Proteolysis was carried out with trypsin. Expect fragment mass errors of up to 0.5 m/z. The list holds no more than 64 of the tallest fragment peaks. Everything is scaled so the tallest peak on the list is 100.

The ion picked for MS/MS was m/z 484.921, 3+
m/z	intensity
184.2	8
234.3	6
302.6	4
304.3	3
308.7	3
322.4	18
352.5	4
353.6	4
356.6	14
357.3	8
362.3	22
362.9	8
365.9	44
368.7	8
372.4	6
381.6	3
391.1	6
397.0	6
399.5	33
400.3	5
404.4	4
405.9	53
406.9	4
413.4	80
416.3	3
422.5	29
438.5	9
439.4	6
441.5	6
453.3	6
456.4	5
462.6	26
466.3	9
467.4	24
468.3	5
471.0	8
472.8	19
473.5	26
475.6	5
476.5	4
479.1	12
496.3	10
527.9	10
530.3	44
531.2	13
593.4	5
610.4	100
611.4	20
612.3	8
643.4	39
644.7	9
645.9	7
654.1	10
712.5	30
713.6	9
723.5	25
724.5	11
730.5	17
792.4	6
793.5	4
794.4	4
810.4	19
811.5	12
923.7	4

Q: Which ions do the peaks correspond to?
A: 234.3 -> y2 | 496.3 -> y4 | 610.4 -> y5 | 723.5 -> y6 | 362.3 -> y6++ | 810.4 -> y7 | 405.9 -> y7++ | 462.6 -> y8++ | 304.3 -> b2 | 530.3 -> b4 | 643.4 -> b5 | 322.4 -> b5++ | 730.5 -> b6 | 365.9 -> b6++ | 422.5 -> b7++ | 654.1 -> b11++ | 593.4 -> y5-NH3 | 792.4 -> y7-H2O | 413.4 -> b7-H2O++ | 527.9 -> b9-H2O++ | 531.2 -> b4 isotope | 611.4 -> y5 isotope | 724.5 -> y6 isotope | 793.5 -> y7-H2O isotope | 811.5 -> y7 isotope

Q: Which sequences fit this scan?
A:
1. RFPELSLNDFSK (99%)

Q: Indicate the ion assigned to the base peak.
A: m/z 610.4 is y5: the last 5 residues (NDFSK), charge 1+.